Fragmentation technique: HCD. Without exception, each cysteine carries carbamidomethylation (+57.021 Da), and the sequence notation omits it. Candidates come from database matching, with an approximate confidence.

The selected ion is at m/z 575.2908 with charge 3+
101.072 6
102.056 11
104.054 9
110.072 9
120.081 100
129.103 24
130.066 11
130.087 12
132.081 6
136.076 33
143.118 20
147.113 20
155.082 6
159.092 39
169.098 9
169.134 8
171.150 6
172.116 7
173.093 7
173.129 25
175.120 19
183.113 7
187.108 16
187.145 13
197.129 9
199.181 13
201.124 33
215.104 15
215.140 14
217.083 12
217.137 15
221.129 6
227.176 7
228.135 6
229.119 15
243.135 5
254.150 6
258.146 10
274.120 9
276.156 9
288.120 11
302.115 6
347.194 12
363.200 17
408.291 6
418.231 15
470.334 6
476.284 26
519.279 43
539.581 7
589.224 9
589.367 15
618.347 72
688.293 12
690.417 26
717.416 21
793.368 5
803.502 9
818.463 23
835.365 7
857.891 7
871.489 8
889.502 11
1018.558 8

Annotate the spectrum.
120.081: imm(F) | 618.347: y6+ | 519.279: y5+ | 159.092: imm(W) | 201.124: int. TV | 173.129: int. TV-CO | 129.103: y1-H2O+ | 818.463: y8+ | 717.416: y7+ | 147.113: y1+ | 187.108: a2+ | 418.231: y4+ | 215.104: b2+ | 130.087: y1-NH3+ | 347.194: y3+ | 688.293: b6+ | 217.083: int. SE | 288.120: int. SEA | 889.502: y9+ | 102.056: imm(E) | 258.146: y2-H2O+ | 274.120: int. WS | 276.156: y2+ | 1018.558: y10-H2O+ | 871.489: y9-H2O+ | 173.093: int. AT | 835.365: b7+ | 183.113: int. TV-H2O | 302.115: int. DW | 155.082: int. AT-H2O

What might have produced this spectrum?
VDWSEAFATVVTAAEK
How sure: firm

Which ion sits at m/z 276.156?
At m/z 276.156: y2+, corresponding to the last 2 residues (EK), charge 1+.

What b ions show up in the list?
b2, b6 and b7.